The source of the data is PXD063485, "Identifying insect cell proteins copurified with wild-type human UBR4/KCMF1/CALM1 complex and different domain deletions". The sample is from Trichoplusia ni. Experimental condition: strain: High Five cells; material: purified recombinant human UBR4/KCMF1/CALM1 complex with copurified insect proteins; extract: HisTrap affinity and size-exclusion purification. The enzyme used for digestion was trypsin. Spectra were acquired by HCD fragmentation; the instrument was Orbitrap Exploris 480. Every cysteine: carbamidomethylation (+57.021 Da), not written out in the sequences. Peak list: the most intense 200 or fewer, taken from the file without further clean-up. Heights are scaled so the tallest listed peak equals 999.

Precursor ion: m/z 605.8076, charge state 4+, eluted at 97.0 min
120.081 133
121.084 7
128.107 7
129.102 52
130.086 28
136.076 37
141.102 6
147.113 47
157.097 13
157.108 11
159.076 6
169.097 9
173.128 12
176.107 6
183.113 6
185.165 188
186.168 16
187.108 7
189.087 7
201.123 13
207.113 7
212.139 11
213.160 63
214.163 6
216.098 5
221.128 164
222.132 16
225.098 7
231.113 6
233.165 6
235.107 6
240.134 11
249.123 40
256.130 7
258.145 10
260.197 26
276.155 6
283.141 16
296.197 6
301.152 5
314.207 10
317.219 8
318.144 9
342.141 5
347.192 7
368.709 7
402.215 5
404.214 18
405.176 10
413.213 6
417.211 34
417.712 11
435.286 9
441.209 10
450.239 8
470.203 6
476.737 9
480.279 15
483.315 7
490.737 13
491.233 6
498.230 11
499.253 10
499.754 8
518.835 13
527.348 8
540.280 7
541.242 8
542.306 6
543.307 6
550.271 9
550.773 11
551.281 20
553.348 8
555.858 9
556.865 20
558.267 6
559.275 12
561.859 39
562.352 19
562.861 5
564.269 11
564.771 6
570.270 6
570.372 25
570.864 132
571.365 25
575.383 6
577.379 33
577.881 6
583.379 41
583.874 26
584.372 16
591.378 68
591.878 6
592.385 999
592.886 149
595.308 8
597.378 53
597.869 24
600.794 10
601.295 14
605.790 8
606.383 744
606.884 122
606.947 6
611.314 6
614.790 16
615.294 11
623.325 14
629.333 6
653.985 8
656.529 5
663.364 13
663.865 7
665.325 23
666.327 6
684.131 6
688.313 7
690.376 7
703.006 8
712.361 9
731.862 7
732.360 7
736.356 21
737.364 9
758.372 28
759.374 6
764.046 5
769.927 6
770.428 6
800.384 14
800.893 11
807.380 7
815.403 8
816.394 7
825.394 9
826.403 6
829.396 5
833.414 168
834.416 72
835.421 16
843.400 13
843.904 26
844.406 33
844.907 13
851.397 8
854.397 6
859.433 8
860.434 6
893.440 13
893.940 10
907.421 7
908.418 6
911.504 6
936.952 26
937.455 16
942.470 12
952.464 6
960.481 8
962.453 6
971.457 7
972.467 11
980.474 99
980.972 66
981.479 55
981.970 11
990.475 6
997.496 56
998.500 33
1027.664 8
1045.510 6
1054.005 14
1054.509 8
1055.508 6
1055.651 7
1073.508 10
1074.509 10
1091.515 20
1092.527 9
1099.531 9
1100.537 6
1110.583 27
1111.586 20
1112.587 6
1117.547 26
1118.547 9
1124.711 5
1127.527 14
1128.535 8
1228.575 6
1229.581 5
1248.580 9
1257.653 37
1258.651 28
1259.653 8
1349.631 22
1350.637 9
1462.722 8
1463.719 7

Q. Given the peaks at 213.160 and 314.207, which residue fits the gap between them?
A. Gap 101.047: threonine (T), residue mass 101.048.

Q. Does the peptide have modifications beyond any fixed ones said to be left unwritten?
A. No reportable modification.

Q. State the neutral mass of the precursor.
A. The neutral mass is 2419.201 Da, from (m/z − 1.00728) × 4.

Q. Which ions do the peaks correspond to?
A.
147.113	y1+ +K
276.155	y2+ +E
347.192	y3+ +A
404.214	y4+ +G
551.281	y5+ +F
665.325	y6+ +N
736.356	y7+ +A
833.414	y8+ +P
417.211	y8++
980.474	y9+ +F
1117.547	y10+ +H
559.275	y10++
1248.580	y11+ +M
1349.631	y12+ +T
1462.722	y13+ +L
731.862	y13++
800.384	y14++ +H
843.904	y15++ +S
893.440	y16++ +V
936.952	y17++ +S
653.985	y18+++ +S
1054.005	y19++ +F
703.006	y19+++
213.160	b2+ +IV
314.207	b3+ +T
129.102	y1-H2O+
130.086	y1-NH3+
258.145	y2-H2O+
815.403	y8-H2O+
816.394	y8-NH3+
1099.531	y10-H2O+
550.271	y10-H2O++
971.457	y18-H2O++
296.197	b3-H2O+
185.165	a2+
283.141	internal PAN
405.176	internal FGAE
558.267	internal PANFGA
120.081	immonium F
121.084	immonium F 13C
186.168	a2+ 13C
214.163	b2+ 13C
417.712	y8++ 13C
550.773	y10-H2O++ 13C
666.327	y6+ 13C
732.360	y13++ 13C
737.364	y7+ 13C
800.893	y14++ 13C
834.416	y8+ 13C
835.421	y8+ 13C2
844.406	y15++ 13C
844.907	y15++ 13C2
893.940	y16++ 13C
937.455	y17++ 13C
981.479	y9+ 13C
1054.509	y19++ 13C
1100.537	y10-H2O+ 13C
1118.547	y10+ 13C
1350.637	y12+ 13C
1463.719	y13+ 13C

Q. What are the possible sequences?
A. IVTFSSVSHLTMHFPANFGAEK
How sure: 99%

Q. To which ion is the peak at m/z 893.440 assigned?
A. The m/z 893.440 peak is y16++, meaning the last 16 residues (VSHLTMHFPANFGAEK), charge 2+.

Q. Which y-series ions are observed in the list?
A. y1, y2, y3, y4, y5, y6, y7, y8, y9, y10, y11, y12, y13, y14, y15, y16, y17, y18 and y19.